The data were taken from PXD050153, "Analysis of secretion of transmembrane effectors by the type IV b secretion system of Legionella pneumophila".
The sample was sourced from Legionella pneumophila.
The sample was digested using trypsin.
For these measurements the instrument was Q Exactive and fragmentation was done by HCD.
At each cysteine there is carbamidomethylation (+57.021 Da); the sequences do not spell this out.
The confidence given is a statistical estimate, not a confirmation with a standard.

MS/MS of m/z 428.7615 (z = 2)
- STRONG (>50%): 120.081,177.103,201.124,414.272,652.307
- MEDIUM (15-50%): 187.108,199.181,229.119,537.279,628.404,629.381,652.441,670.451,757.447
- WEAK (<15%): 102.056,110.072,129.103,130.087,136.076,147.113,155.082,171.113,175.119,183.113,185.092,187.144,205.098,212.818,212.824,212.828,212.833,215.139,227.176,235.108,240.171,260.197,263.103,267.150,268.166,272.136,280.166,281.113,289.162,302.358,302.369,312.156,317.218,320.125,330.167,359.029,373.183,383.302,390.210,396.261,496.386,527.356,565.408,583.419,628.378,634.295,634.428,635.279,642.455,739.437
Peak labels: y1 +K 147.113 | y2 +I 260.197 | y3 +G 317.218 | y4 +P 414.272 | y5 +I 527.356 | y6 +T 628.404 | y7 +E 757.447 | b2 +VE 229.119 | b3 +T 330.167 | y1-18 129.103 | y1-17 130.087 | y4-18 396.261 | y7-18 739.437 | b3-18 312.156 | a2 201.124 | IPG internal 268.166 | imm. E 102.056
Best match: VETIPGIK
Confidence: confident, 99%
Modified residues: none; Molecular formula: C39H69N9O12; Mass error: +2.2 ppm; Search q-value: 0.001; Neutral mass: 855.508 Da; Residues the ladder does not order: none